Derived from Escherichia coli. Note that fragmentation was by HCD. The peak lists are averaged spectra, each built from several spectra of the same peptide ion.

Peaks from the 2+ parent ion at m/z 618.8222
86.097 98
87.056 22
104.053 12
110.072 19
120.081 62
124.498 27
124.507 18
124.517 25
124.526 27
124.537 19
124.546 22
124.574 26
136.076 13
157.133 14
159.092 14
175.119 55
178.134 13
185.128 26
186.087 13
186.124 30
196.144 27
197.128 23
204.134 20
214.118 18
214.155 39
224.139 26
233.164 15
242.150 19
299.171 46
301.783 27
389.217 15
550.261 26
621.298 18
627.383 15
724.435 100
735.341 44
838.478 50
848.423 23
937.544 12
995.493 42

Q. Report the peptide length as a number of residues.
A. Residue count: 10.

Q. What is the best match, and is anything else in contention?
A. QLFINAPYDR
Estimated confidence: 99%

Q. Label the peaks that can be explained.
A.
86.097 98 immonium L/I
87.056 22 immonium N
104.053 12 ?
110.072 19 ?
120.081 62 immonium F
124.498 27 ?
124.507 18 ?
124.517 25 ?
124.526 27 ?
124.537 19 ?
124.546 22 ?
124.574 26 ?
136.076 13 immonium Y
157.133 14 ?
159.092 14 ?
175.119 55 y(1)
178.134 13 ?
185.128 26 ?
186.087 13 int. NA
186.124 30 ?
196.144 27 ?
197.128 23 ?
204.134 20 ?
214.118 18 ?
214.155 39 a(2)
224.139 26 b(2)-H2O
233.164 15 ?
242.150 19 b(2)
299.171 46 int. INA
301.783 27 ?
389.217 15 b(3)
550.261 26 y(4)
621.298 18 y(5)
627.383 15 ?
724.435 100 ?
735.341 44 y(6)
838.478 50 ?
848.423 23 y(7)
937.544 12 ?
995.493 42 y(8)